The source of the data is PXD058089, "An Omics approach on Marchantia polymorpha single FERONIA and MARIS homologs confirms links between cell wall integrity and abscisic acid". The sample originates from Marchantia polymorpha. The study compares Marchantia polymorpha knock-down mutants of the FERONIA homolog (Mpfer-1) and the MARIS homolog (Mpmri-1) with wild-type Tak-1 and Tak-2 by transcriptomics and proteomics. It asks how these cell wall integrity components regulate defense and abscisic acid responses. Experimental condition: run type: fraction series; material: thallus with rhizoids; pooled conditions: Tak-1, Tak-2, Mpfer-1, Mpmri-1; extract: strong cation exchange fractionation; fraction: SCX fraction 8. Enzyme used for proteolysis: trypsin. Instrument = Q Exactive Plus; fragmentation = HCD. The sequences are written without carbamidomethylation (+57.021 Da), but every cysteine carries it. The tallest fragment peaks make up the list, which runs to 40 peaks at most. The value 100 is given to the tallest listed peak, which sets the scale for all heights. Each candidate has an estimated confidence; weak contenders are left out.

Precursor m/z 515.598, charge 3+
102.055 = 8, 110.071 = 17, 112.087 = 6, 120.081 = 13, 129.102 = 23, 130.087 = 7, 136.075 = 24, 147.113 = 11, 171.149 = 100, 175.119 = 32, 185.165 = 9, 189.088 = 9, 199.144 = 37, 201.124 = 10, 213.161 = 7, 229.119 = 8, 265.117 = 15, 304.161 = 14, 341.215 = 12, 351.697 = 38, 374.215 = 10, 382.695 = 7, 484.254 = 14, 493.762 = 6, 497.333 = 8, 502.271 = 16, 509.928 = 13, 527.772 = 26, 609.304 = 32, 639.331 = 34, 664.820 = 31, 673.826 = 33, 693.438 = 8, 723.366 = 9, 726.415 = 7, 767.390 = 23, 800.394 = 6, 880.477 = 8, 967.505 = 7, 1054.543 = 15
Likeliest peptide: VVEYSSLQHQQAR, probability 99%
Theoretical neutral mass: 1543.7743 Da
Matched intensity: 72%
Cleavages seen: 11 of 12
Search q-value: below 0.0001
Residues the ladder does not order: Q11-A12
Matched peaks:
- 171.149: a2
- 199.144: b2
- 639.331: y5
- 673.826: y11(2+)
- 609.304: y10(2+)
- 175.119: y1
- 664.820: y11-H2O(2+)
- 527.772: y9(2+)
- 136.075: immonium Y
- 767.390: y6
- 110.071: immonium H
- 502.271: y4
- 1054.543: y9
- 484.254: y8(2+)
- 509.928: parent-NH3(3+)
- 201.124: internal SL
- 374.215: y3
- 723.366: y12(2+)
- 229.119: internal VE
- 880.477: y7
- 102.055: immonium E
- 967.505: y8
- 112.087: immonium R-NH3